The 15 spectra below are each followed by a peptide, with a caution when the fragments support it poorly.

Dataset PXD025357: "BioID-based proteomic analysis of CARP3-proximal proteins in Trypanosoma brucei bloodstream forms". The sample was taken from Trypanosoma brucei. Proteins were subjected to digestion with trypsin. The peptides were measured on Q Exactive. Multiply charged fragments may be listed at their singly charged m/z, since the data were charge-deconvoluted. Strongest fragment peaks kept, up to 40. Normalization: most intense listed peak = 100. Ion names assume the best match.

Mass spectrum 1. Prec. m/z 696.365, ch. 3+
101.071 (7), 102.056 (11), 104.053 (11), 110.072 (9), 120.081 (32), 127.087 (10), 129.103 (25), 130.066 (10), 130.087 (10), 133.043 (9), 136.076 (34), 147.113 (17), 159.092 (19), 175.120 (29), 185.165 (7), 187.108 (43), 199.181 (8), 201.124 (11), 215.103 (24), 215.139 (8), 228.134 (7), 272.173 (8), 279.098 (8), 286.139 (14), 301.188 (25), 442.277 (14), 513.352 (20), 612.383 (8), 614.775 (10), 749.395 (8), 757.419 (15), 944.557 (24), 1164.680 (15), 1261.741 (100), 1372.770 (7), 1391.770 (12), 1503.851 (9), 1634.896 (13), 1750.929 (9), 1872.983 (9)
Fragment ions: 147.11 (y1); 757.42 (y7); 215.10 (b2); 286.14 (b3); 129.10 (y1-H2O); 130.09 (y1-NH3); 187.11 (a2); 104.05 (M immonium); 110.07 (H immonium)
ID: DVAASVDKLMDALTSAHTIK at M+1 - toss-up

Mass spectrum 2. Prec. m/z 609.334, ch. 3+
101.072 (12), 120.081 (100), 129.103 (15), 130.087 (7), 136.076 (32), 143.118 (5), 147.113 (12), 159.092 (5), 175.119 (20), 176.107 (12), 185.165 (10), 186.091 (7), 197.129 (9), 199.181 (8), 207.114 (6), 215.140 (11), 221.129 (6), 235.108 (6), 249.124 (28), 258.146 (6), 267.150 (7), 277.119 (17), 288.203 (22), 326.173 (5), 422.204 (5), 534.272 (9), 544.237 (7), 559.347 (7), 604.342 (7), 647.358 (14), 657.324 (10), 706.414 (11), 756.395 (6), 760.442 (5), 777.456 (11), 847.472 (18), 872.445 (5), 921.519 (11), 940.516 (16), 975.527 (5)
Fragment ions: 175.12 (y1); 288.20 (y2)
ID: SKIPLDPLDNAELMLR at M+1 - toss-up

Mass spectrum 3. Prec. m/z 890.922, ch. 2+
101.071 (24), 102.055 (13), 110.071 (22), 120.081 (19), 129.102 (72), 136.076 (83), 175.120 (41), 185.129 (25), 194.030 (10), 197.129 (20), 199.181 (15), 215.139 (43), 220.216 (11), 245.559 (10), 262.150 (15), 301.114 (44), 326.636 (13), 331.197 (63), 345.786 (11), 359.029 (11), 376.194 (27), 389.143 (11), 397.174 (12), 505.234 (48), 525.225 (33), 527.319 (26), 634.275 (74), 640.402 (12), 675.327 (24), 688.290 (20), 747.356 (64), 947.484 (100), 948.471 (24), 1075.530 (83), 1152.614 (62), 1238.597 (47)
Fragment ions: 175.12 (y1); 376.19 (y3); 505.23 (y4); 634.28 (y5); 747.36 (y6); 947.48 (y8); 1075.53 (y9); 1238.60 (y10); 675.33 (y11-NH3²⁺); 397.17 (b4-H2O); 525.23 (b5-H2O); 688.29 (b6-H2O); 102.06 (a1); 215.14 (a2); 301.11 (int. N[Deamidated]GQ); 101.07 (Q immonium); 136.08 (Y immonium)
ID: ELN[Deamidated]GQYQSLLEESNR - very likely
Calculated monoisotopic mass: 1779.8275 Da
Bonds covered: 8 of 14
From protein: V-type proton ATPase subunit a (Tb05.30H13.310, Q57VD3)

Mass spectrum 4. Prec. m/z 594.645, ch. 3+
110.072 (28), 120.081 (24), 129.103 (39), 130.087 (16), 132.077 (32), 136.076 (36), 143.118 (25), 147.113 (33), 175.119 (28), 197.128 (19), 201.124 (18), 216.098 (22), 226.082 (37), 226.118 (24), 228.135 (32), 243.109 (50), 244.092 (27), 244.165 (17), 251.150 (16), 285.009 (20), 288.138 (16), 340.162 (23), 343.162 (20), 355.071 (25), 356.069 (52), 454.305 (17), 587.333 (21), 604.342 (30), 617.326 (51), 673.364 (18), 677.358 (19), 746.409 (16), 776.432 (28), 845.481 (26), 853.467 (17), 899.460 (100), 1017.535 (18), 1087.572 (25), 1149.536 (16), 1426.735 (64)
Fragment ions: 147.11 (y1); 853.47 (y7); 1087.57 (y9); 1426.74 (y12); 243.11 (b2); 129.10 (y1-H2O); 130.09 (y1-NH3); 226.08 (b2-NH3); 340.16 (int. PQN); 110.07 (H immonium); 136.08 (Y immonium)
ID: NQLPQNPHN[Deamidated]TIYTIK - likely

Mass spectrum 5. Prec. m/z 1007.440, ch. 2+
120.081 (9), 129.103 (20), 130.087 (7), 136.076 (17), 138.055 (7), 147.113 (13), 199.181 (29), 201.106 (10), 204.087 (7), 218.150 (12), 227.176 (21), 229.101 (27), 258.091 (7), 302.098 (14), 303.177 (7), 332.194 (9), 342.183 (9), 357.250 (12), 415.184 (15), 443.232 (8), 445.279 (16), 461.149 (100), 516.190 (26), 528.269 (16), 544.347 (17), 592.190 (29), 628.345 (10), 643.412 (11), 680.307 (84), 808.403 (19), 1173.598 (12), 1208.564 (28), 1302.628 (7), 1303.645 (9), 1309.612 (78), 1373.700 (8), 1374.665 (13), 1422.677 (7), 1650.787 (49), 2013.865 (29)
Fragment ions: 147.11 (y1); 680.31 (y5); 808.40 (y6); 1208.56 (y10); 1309.61 (y11); 1650.79 (y14); 461.15 (b4); 592.19 (b5); 129.10 (y1-H2O); 130.09 (y1-NH3); 201.11 (int. PM-CO); 229.10 (int. PM); 258.09 (int. PC[Carbamidomethyl]); 302.10 (int. GDE); 342.18 (int. PMI); 443.23 (int. PMIT); 120.08 (F immonium); 136.08 (Y immonium)
ID: C[Pyro-carbamidomethyl]GYPMITGDEVKPC[Carbamidomethyl]FEK - likely

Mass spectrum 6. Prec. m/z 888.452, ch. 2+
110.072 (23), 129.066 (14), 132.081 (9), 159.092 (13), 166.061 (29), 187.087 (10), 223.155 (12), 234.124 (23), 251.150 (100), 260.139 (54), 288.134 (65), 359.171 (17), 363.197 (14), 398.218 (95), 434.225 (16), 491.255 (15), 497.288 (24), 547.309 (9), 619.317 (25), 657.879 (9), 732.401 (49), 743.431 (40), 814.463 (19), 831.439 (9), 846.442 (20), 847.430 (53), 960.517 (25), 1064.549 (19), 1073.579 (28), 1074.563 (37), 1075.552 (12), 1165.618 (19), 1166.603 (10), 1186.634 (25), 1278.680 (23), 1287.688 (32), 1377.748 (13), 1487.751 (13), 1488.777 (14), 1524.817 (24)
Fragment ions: 363.20 (y3); 491.26 (y4); 619.32 (y5); 732.40 (y6); 847.43 (y7); 960.52 (y8); 1074.56 (y9); 1488.78 (y13); 288.13 (b2); 359.17 (b3); 260.14 (a2); 159.09 (W immonium)
ID: TWAETLNLN[Deamidated]LQQTSR - near certain
Calculated monoisotopic mass: 1774.8850 Da
Bonds covered: 9 of 14
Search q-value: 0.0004
From protein: Acetyl-CoA carboxylase, putative (Tb08.10K10.720, Q57YR7)

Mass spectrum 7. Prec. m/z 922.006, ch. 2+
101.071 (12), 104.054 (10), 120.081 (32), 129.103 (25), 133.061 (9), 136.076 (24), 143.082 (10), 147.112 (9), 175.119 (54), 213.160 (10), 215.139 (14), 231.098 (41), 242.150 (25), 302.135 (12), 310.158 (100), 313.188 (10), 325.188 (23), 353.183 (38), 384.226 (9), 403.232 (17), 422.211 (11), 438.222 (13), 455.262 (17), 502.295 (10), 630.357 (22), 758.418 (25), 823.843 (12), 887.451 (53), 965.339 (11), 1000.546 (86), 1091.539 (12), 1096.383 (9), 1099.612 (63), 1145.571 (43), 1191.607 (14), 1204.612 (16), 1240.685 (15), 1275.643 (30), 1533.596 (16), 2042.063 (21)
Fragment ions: 147.11 (y1); 422.21 (y4); 1091.54 (y10); 1204.61 (y11); 1275.64 (y12); 143.08 (b2); 384.23 (b4); 455.26 (b5); 129.10 (y1-H2O); 101.07 (Q immonium); 104.05 (M immonium)
ID: AALQAIALQLN[Deamidated]DVVGSMK - toss-up; alternatively AALQAIALQ[Deamidated]LNDVVGSMK - toss-up
From protein: Glycerol kinase, glycosomal (GK, Q9NJP9)

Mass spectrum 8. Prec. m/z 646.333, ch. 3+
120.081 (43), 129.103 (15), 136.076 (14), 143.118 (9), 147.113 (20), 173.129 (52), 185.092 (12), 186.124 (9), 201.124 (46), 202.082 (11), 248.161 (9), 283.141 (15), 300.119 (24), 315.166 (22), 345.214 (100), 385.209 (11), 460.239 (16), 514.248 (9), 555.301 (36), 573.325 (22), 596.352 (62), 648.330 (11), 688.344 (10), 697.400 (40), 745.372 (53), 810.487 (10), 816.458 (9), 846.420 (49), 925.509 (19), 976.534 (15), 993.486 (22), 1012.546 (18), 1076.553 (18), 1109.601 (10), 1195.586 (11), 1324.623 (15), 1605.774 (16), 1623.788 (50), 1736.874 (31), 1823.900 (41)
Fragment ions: 147.11 (y1); 248.16 (y2); 345.21 (y3); 460.24 (y4); 573.33 (y5); 745.37 (y7); 846.42 (y8); 993.49 (y9); 1195.59 (y11); 1324.62 (y12); 1623.79 (y15); 1736.87 (y16); 1823.90 (y17); 201.12 (b2); 129.10 (y1-H2O); 1605.77 (y15-H2O); 173.13 (a2); 315.17 (int. K[Carbamidomethyl]E); 120.08 (F immonium)
ID: ISIGGK[Carbamidomethyl]ETTFTGDIDPTK - likely

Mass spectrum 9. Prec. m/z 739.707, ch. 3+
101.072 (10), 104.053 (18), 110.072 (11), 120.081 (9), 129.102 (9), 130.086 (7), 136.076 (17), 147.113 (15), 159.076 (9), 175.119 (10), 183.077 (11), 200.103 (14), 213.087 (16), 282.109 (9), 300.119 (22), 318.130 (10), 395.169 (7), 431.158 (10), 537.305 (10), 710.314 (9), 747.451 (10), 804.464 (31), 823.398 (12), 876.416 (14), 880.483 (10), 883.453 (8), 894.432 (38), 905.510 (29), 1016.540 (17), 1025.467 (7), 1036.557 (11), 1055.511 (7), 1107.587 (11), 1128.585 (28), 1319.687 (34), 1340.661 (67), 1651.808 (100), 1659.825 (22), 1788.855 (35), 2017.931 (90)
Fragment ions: 147.11 (y1); 537.31 (y4); 747.45 (y6); 804.46 (y7); 905.51 (y8); 395.17 (b3); 710.31 (b6); 823.40 (b7); 894.43 (b8); 1025.47 (b9); 129.10 (y1-H2O); 130.09 (y1-NH3); 1016.54 (y9-NH3); 876.42 (b8-H2O); 101.07 (Q immonium); 104.05 (M immonium); 110.07 (H immonium); 136.08 (Y immonium)
ID: EQHVESLAMSAQTGPINYIK at M+1 - near certain
Calculated monoisotopic mass: 2215.0943 Da
Bonds covered: 10 of 19
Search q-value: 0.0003
From protein: Signal peptidase complex catalytic subunit SEC11 (Tb05.27M3.270, Q57Z71)

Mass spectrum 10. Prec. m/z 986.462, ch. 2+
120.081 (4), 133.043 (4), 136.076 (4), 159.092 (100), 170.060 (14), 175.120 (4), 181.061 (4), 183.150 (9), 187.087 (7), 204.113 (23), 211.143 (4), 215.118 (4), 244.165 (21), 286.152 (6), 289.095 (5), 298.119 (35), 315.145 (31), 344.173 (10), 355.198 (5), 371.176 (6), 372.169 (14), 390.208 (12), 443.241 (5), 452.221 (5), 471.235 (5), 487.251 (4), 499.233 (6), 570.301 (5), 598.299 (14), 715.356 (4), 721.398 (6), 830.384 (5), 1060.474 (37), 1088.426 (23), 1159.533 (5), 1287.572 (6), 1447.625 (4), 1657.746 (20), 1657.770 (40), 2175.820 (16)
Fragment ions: 244.17 (y2); 487.25 (y4); 715.36 (y6); 1060.47 (y9); 1159.53 (y10); 1447.63 (y12); 1657.77 (y14); 315.15 (b2); 355.20 (y3-NH3); 298.12 (b2-NH3); 183.15 (int. PL-CO); 211.14 (int. PL); 289.10 (int. C[Carbamidomethyl]Q); 371.18 (int. PLC[Carbamidomethyl]); 499.23 (int. QPLC[Carbamidomethyl]); 598.30 (int. PLC[Carbamidomethyl]QV); 133.04 (C(cam) immonium); 159.09 (W immonium)
ID: WQPLC[Carbamidomethyl]QVSEELDDQPK - very likely
Calculated monoisotopic mass: 1970.9044 Da
Bonds covered: 7 of 15
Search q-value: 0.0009
From protein: Variant surface glycoprotein MITAT 1.2 (P26332)

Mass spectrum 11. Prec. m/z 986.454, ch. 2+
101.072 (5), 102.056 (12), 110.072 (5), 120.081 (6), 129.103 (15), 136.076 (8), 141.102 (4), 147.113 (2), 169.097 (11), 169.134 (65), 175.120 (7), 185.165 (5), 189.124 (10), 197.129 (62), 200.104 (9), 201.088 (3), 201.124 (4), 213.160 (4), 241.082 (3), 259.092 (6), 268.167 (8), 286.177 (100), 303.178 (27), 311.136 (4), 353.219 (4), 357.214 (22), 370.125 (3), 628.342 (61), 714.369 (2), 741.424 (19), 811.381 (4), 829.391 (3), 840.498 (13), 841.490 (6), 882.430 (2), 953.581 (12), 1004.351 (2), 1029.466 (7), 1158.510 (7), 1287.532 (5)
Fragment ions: 189.12 (y2); 286.18 (y3); 357.21 (y4); 714.37 (b7); 829.39 (b8); 1029.47 (b10); 1158.51 (b11); 268.17 (y3-H2O); 353.22 (b4-H2O); 811.38 (b8-H2O); 101.07 (Q immonium); 102.06 (E immonium)
ID: LGLSLDDDAEEEEAQAPVA - very likely
Calculated monoisotopic mass: 1970.8957 Da
Bonds covered: 7 of 18
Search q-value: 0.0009
From protein: Heat shock protein 83 (HSP83, P12861)

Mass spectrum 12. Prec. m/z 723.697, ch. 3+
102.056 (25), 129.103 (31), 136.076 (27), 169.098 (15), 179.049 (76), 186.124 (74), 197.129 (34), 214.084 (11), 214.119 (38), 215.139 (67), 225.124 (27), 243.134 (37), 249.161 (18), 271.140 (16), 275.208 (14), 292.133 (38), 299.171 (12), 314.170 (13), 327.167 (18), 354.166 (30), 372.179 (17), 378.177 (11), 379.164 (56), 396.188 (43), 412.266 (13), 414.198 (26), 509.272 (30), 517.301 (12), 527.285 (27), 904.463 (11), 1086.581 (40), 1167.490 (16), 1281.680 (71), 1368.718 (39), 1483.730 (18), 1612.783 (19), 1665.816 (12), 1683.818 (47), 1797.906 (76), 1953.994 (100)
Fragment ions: 275.21 (y2); 412.27 (y3); 1281.68 (y11); 1368.72 (y12); 1483.73 (y13); 1612.78 (y14); 1683.82 (y15); 243.13 (b2); 372.18 (b3); 129.10 (y1-H2O); 1665.82 (y15-H2O); 225.12 (b2-H2O); 354.17 (b3-H2O); 102.06 (a1); 215.14 (a2); 314.17 (int. ELA); 414.20 (int. PTNT)
ID: ELELAEDSPTNTEVEVHKK at M+1 - near certain
Calculated monoisotopic mass: 2167.0645 Da
Bonds covered: 9 of 18
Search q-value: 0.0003
From protein: Protein kinase, putative (Tb10.61.1880, Q388C6)

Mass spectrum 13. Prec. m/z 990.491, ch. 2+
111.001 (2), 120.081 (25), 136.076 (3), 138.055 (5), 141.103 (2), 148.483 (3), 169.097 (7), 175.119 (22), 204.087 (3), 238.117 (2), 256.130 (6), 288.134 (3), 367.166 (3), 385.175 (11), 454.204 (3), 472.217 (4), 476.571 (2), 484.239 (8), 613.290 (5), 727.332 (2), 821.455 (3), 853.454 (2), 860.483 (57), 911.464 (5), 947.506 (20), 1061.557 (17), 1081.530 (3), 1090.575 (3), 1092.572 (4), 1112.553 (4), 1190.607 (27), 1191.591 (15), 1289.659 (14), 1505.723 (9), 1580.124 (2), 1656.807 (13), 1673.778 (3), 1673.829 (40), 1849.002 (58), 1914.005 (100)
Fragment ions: 175.12 (y1); 860.48 (y8); 947.51 (y9); 1061.56 (y10); 1190.61 (y11); 1289.66 (y12); 1505.72 (y14); 1673.83 (y16); 1656.81 (y16-NH3); 288.13 (b3-H2O); 141.10 (int. PA-CO); 169.10 (int. PA); 238.12 (int. PAS-H2O); 256.13 (int. PAS); 484.24 (int. PASEV); 120.08 (F immonium)
ID: ASFPASEVENSPSTSTLVR at M+1 - very likely
Calculated monoisotopic mass: 1977.9643 Da
Bonds covered: 8 of 18
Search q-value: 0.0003
From protein: WW domain-containing protein (Tb08.5H5.350, Q57UK1)

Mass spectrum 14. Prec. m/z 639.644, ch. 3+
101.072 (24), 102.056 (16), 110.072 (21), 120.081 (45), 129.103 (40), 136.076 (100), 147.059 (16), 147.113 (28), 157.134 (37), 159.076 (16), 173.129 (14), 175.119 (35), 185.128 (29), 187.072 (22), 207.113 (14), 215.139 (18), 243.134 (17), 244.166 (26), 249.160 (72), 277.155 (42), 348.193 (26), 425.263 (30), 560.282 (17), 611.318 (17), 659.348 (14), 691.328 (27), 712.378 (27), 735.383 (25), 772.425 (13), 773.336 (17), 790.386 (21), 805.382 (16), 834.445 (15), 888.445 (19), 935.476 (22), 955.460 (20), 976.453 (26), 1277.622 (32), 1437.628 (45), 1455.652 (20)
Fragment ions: 175.12 (y1); 425.26 (y3); 712.38 (y6); 955.46 (y8); 1455.65 (y12); 277.16 (b2); 348.19 (b3); 1437.63 (y12-H2O); 249.16 (a2); 157.13 (int. AL-CO); 159.08 (int. AD-CO); 185.13 (int. AL); 187.07 (int. AD); 101.07 (Q immonium); 102.06 (E immonium); 110.07 (H immonium); 136.08 (Y immonium)
ID: LYALQEDQNETADHLR at M+1 - near certain
Calculated monoisotopic mass: 1914.9072 Da
Bonds covered: 7 of 15
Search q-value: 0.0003
From protein: Helicase, putative (Tb09.211.4430, Q38D68)

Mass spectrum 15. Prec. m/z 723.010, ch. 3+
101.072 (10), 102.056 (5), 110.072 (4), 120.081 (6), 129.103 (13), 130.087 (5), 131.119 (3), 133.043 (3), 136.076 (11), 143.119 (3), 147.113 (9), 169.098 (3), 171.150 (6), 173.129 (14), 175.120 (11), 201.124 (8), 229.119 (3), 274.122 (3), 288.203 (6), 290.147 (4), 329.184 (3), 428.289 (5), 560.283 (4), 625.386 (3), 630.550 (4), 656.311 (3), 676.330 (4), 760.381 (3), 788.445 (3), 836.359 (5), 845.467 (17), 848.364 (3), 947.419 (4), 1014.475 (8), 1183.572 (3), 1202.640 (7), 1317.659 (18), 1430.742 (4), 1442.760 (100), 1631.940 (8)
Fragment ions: 175.12 (y1); 288.20 (y2); 625.39 (y5); 788.45 (y6); 845.47 (y7); 1202.64 (y11); 1317.66 (y12); 1430.74 (y13); 201.12 (b2); 329.18 (b3); 173.13 (a2); 101.07 (Q immonium); 110.07 (H immonium); 133.04 (C(cam) immonium); 136.08 (Y immonium)
ID: SLQC[Carbamidomethyl]C[Carbamidomethyl]SLN[Deamidated]GNSVGYHTVLR at M+1 - very likely
Calculated monoisotopic mass: 2164.9994 Da
Bonds covered: 10 of 18
From protein: Leucine-rich repeat protein (LRRP) (TB927.1.4180, Q4GYG0)